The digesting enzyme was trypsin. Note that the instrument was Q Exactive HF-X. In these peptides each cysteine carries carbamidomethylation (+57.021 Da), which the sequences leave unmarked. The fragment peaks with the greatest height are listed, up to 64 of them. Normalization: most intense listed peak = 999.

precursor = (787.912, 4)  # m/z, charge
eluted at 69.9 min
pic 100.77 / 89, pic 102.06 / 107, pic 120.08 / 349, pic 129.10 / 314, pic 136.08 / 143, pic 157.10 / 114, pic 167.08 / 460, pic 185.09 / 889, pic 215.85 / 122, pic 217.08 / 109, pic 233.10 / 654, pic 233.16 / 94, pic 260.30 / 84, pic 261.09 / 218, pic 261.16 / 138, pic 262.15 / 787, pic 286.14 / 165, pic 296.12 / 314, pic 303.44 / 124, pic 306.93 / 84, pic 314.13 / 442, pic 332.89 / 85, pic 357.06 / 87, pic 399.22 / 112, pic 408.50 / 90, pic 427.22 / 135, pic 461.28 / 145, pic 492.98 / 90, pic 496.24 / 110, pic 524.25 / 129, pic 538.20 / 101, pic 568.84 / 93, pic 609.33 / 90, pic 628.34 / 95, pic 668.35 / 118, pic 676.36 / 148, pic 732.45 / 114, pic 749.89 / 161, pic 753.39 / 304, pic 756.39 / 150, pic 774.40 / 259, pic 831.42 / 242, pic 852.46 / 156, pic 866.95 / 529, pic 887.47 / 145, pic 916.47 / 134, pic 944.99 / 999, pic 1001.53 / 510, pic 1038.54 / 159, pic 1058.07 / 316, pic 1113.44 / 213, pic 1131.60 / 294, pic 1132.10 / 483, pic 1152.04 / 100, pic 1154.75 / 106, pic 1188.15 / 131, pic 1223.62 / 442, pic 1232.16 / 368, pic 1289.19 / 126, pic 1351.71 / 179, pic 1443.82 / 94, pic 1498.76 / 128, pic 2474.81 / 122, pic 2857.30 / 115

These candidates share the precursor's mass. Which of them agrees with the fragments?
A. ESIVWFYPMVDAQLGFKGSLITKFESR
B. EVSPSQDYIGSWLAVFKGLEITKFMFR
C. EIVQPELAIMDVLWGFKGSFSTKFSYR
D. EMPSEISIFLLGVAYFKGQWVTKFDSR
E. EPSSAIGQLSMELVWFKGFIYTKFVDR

Option D: EMPSEISIFLLGVAYFKGQWVTKFDSR.

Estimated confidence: firm
Fragment assignments: 262.15 [y2] | 524.25 [y4] | 753.39 [y6] | 852.46 [y7] | 1038.54 [y8] | 1223.62 [y10] | 1351.71 [y11] | 676.36 [y11++] | 1498.76 [y12] | 749.89 [y12++] | 831.42 [y13++] | 866.95 [y14++] | 916.47 [y15++] | 944.99 [y16++] | 1001.53 [y17++] | 1058.07 [y18++] | 1131.60 [y19++] | 1188.15 [y20++] | 261.09 [b2] | 102.06 [a1] | 233.10 [a2] | 129.10 [internal GV-CO] | 157.10 [internal GV] | 167.08 [internal PS-H2O] | 185.09 [internal PS] | 217.08 [internal SE] | 233.16 [internal IF-CO] | 261.16 [internal IF] | 296.12 [internal PSE-H2O] | 314.13 [internal PSE] | 427.22 [internal PSEI] | 461.28 [internal ISIF] | 120.08 [immonium F] | 136.08 [immonium Y] | 1132.10 [y19++ iso1]